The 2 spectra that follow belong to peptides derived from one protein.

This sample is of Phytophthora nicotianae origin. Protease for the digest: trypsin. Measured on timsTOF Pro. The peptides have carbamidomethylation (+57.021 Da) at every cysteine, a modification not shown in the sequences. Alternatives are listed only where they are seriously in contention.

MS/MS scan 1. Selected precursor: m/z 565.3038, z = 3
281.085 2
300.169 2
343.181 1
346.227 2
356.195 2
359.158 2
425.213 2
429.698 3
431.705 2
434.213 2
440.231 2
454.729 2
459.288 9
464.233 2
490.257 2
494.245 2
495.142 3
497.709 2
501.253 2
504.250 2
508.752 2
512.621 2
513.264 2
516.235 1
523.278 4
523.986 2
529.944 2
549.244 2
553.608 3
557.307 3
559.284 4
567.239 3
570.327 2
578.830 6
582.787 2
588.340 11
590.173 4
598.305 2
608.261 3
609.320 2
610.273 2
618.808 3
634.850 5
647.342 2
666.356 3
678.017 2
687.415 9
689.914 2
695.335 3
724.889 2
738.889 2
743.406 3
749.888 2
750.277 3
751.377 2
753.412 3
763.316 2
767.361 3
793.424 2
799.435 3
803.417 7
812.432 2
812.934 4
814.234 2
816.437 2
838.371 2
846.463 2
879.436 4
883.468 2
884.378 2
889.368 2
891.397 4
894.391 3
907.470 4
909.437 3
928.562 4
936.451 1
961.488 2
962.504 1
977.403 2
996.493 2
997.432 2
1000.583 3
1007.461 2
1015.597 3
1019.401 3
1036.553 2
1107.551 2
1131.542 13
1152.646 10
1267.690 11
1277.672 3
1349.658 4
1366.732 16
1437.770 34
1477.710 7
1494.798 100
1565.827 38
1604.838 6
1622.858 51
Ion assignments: y4 at 459.288; b11++ at 504.250; y5-H2O at 570.327; y5 at 588.340; y6 at 687.415; y14-H2O++ at 738.889; y16-NH3++ at 803.417; b10 at 894.391; y8 at 928.562; y9 at 1015.597; y10 at 1152.646; y12 at 1366.732; y13 at 1437.770; y14 at 1494.798; y15 at 1565.827; y16-H2O at 1604.838; y16 at 1622.858
ID: AGAGAVDHSQLVELAQK
ID confidence: confident, 99%

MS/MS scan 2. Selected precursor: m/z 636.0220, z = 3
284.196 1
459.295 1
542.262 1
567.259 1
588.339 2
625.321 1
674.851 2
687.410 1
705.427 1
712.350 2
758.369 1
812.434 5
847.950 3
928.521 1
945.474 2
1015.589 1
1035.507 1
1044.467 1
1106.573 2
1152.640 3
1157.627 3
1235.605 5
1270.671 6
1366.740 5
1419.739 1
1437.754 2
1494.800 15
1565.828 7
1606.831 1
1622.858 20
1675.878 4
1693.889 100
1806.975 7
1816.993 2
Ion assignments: b3 at 284.196; y4 at 459.295; y5 at 588.339; y11-H2O++ at 625.321; y6 at 687.410; y9 at 1015.589; b12 at 1106.573; y10 at 1152.640; y12 at 1366.740; y13-H2O at 1419.739; y13 at 1437.754; y14 at 1494.800; y15 at 1565.828; y16 at 1622.858; y17-H2O at 1675.878; y17 at 1693.889; y18 at 1806.975
ID: VIAGAGAVDHSQLVELAQK
ID confidence: confident, 99%

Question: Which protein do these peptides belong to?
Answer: mitochondrial processing peptidase (AM587_10010230, W2LCI8).

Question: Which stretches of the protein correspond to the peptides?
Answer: VIAGAGAVDHSQLVELAQK (218-236), AGAGAVDHSQLVELAQK (220-236).

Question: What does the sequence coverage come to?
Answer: Sequence coverage is 4% (19 of 466 residues).